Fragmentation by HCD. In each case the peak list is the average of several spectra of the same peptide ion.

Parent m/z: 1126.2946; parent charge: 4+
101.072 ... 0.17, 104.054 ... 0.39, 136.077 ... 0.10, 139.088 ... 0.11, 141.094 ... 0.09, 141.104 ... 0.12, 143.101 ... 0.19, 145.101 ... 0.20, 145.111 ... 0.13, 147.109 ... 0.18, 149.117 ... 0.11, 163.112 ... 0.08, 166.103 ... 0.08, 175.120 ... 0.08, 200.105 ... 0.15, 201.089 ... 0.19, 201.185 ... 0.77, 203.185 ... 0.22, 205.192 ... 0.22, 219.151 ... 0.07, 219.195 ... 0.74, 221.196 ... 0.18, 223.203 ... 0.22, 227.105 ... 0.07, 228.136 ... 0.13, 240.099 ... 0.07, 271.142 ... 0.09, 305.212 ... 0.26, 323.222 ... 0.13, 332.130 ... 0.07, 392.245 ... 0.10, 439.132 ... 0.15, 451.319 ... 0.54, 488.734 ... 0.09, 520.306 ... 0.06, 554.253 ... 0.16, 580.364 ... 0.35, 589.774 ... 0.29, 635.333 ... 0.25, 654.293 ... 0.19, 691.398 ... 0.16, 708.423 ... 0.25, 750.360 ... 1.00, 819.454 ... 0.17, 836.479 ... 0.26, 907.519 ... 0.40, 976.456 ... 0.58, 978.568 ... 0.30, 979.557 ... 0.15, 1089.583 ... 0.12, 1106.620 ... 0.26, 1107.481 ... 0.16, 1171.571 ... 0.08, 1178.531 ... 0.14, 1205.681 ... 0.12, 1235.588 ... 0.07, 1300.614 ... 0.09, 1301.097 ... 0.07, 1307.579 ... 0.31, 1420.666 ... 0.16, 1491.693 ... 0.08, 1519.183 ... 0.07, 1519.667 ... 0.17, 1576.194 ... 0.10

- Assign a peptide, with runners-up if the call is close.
  [iTRAQ8plex]-SGADDPEMAEIAEEC[Carbamidomethyl]K[iTRAQ8plex]QEC[Carbamidomethyl]YDLFVQAAQQEK[iTRAQ8plex], probability 99%

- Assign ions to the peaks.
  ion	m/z
imm(Q)	101.072
imm(M)	104.054
imm(Y)	136.077
QA internal	200.105
AE internal	201.089
PE internal	227.105
VQ internal	228.136
QAA internal	271.142
intact tag	305.212
EMA internal	332.130
b1	392.245
C[Carbamidomethyl]YD internal	439.132
y1	451.319
b3	520.306
y2	580.364
b4	635.333
y3-NH3	691.398
y3	708.423
b5	750.360
y4-NH3	819.454
y4	836.479
y5	907.519
b7	976.456
y6	978.568
y6 M+1	979.557
y7-NH3	1089.583
y7	1106.620
b8	1107.481
b16^2	1171.571
b9	1178.531
y8	1205.681
b17^2	1235.588
b10	1307.579
b11	1420.666
b12	1491.693
b21^2	1519.183
b21^2 M+1	1519.667